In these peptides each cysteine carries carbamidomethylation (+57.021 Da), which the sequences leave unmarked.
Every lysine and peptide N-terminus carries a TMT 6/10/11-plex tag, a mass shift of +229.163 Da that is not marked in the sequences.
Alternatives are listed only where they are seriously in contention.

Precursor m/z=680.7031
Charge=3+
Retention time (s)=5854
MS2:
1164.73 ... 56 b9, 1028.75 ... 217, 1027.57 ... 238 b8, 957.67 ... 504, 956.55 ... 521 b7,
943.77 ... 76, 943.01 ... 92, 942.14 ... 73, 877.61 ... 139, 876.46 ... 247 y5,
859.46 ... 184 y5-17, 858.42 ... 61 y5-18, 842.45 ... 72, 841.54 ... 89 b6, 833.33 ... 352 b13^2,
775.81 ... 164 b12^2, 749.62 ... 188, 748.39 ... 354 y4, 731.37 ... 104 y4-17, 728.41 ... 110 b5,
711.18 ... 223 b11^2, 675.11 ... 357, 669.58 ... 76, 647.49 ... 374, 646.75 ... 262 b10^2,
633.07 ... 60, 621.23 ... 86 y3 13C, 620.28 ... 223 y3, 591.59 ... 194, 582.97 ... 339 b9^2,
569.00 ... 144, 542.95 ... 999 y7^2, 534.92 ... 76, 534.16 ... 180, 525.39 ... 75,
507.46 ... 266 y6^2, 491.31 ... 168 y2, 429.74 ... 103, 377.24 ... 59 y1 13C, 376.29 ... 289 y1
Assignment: GALAWLDAHQQEDK
Assignment confidence: near certain
Modifications: only the fixed ones | Elemental formula: C85[13C]8H144N22[15N]2O27 | Mass error: +1.6 ppm | Share of listed intensity explained: 64% | Bonds covered: 9 of 13 | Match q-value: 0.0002 | Protein match: Heat shock cognate 70 kDa protein (PAPYR_3570, A0ABQ8ULX2) | Residues: 580-593 | Neutral mass: 2039.087 Da | Residues whose order the peaks leave open: G1-W5

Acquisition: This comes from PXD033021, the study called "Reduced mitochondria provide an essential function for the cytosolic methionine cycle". This sample is of Paratrimastix pyriformis origin. Conditions of this sample: material: cells; tmt channels: differential centrifugation subcellular fractions (LOPIT). Enzyme used for proteolysis: trypsin. Note that the data were acquired on Orbitrap Fusion with CID fragmentation. Low-resolution MS/MS; allow 0.5 m/z on fragment masses.